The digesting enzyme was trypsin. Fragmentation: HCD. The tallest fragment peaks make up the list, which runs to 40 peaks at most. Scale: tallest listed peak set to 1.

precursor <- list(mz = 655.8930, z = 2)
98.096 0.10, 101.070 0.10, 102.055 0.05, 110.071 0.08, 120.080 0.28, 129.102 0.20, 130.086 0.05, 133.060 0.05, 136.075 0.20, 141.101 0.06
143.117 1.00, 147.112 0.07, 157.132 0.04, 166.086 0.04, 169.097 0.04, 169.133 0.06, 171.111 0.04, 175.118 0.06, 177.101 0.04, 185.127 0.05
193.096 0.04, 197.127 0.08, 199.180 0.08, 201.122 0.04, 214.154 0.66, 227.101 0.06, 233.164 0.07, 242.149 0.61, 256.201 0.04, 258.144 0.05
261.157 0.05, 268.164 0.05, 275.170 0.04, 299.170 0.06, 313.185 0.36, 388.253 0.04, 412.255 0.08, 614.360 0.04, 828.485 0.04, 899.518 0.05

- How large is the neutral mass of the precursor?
  First m/z − 1.00728, then × 2: 1309.771 Da.

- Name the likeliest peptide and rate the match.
  [Carbamidomethyl]-LAAVAAINAAIQK (good)

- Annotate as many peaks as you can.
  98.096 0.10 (?), 101.070 0.10 (imm(Q)), 102.055 0.05 (?), 110.071 0.08 (?), 120.080 0.28 (?), 129.102 0.20 (y1-H2O), 130.086 0.05 (y1-NH3), 133.060 0.05 (?), 136.075 0.20 (?), 141.101 0.06 (?)
143.117 1.00 (a1), 147.112 0.07 (y1), 157.132 0.04 (internal-AI-CO), 166.086 0.04 (?), 169.097 0.04 (?), 169.133 0.06 (?), 171.111 0.04 (b1), 175.118 0.06 (?), 177.101 0.04 (?), 185.127 0.05 (internal-AI)
193.096 0.04 (?), 197.127 0.08 (?), 199.180 0.08 (?), 201.122 0.04 (?), 214.154 0.66 (a2), 227.101 0.06 (?), 233.164 0.07 (?), 242.149 0.61 (b2), 256.201 0.04 (?), 258.144 0.05 (y2-NH3)
261.157 0.05 (?), 268.164 0.05 (?), 275.170 0.04 (y2), 299.170 0.06 (internal-AIN), 313.185 0.36 (b3), 388.253 0.04 (y3), 412.255 0.08 (b4), 614.360 0.04 (?), 828.485 0.04 (y8), 899.518 0.05 (y9)

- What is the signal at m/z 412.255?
  That's b4 at m/z 412.255, in other words the first 4 residues (LAAV), charge 1+.